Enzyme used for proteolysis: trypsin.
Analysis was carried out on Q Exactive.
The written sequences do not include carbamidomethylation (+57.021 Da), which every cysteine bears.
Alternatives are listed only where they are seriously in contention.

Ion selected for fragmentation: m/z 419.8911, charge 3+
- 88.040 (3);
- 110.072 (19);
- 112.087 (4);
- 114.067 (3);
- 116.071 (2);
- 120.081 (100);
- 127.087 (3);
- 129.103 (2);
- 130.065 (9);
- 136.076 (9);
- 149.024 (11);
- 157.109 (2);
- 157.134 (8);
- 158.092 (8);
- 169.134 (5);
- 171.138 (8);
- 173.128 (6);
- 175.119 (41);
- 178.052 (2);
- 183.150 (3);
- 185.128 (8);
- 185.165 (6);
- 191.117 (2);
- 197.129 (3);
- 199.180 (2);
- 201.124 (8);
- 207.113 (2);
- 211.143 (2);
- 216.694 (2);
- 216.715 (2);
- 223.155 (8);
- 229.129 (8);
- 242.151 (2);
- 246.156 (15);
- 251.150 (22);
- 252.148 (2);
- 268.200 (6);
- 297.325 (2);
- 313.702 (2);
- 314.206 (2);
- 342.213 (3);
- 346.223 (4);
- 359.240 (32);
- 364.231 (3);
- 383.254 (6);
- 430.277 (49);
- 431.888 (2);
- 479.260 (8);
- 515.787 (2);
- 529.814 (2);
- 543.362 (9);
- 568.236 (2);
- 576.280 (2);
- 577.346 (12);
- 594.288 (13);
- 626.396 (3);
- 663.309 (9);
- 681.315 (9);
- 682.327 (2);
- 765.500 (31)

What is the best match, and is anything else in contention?
HLLDDSFALAR (almost certain, 99%)

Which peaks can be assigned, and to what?
F immonium = 120.081, y4 = 430.277, y1 = 175.119, y3 = 359.240, b2 = 251.150, H immonium = 110.072, y2 = 246.156, b5 = 594.288, y5 = 577.346, b6 = 681.315, b6-H2O = 663.309, AL internal = 185.128, AL-CO internal = 157.134, a2 = 223.155, b4 = 479.260, y2-NH3 = 229.129, y1-NH3 = 158.092, b3-H2O = 346.223, R-NH3 immonium = 112.087, y3-NH3 = 342.213, D immonium = 88.040, b3 = 364.231, b5-H2O = 576.280, y1-H2O = 157.109